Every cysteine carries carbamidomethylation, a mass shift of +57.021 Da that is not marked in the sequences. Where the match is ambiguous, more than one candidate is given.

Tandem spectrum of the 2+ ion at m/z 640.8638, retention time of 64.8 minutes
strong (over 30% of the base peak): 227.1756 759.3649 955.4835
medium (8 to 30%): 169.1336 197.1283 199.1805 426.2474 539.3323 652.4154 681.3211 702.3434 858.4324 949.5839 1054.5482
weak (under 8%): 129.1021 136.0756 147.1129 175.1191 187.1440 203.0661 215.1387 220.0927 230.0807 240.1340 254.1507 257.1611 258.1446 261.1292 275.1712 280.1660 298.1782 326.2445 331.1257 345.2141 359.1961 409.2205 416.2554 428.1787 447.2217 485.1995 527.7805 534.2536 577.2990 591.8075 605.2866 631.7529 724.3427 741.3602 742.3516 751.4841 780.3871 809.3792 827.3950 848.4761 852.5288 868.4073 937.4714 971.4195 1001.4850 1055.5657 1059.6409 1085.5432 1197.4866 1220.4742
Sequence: LIVPVGPASGDQK [0.99]
Modifications: none
Precursor error: -0.4 ppm
Explained intensity: 65%
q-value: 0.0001
From protein: Protein-L-isoaspartate(D-aspartate) O-methyltransferase (g.11428, A0A1B6FE94)
Location: 178-190
Order taken from the database: G10-D11
Peaks accounted for:
- 129.10: y_1-H2O
- 147.11: y_1
- 169.13: VP-CO internal
- 197.13: VP internal
- 199.18: a_2
- 227.18: b_2
- 254.15: PVG internal
- 257.16: y_2-H2O
- 258.14: y_2-NH3
- 275.17: y_2
- 326.24: b_3
- 331.13: ASGD internal
- 428.18: PASGD internal
- 447.22: y_4
- 527.78: y_11 2+
- 534.25: y_5
- 605.29: y_6
- 702.34: y_7
- 741.36: y_8-H2O
- 759.36: y_8
- 858.43: y_9
- 937.47: y_10-H2O
- 955.48: y_10
- 1054.55: y_11

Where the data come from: Experimental condition: organism: Cuerna striata; material: spermatostyles (pooled from several males); extract: SDS-PAGE gel slice, in-gel tryptic digest; fraction: gel slice 3. The proteins had been digested by trypsin. Run on Orbitrap Fusion Lumos.